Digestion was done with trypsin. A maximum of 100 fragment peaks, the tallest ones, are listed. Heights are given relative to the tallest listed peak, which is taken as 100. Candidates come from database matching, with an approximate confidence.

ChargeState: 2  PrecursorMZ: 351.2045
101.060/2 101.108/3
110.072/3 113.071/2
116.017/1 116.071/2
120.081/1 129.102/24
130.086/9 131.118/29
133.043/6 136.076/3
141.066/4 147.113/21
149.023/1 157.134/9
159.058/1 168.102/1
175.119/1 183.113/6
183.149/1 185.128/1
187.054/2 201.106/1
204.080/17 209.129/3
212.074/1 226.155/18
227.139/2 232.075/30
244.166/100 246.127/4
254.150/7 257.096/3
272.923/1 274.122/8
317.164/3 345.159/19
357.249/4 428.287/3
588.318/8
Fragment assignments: y1 +K = 147.113, y2 +P = 244.166, y3 +L = 357.249, y4 +A = 428.287, b3 +GCL = 274.122, b4 +A = 345.159, y1-H2O = 129.102, y1-NH3 = 130.086, y2-H2O = 226.155, y2-NH3 = 227.139, a2 = 133.043, a3 = 246.127, a4 = 317.164, LA-CO internal = 157.134, LA internal = 185.128, imm(K) = 101.108
Assignment: GCLALPK
Probability: 90%
Modified residues: none
Formula: C31H56N8O8S
Precursor error: +0.4 ppm
Backbone bonds with an ion: 4 of 6
From protein: RNA helicase aquarius (Aqr, A6HP79)
Residues: 448-454
Protein's organism: Rattus norvegicus
Neutral mass: 700.394 Da
Order not shown by the fragments: G1-L3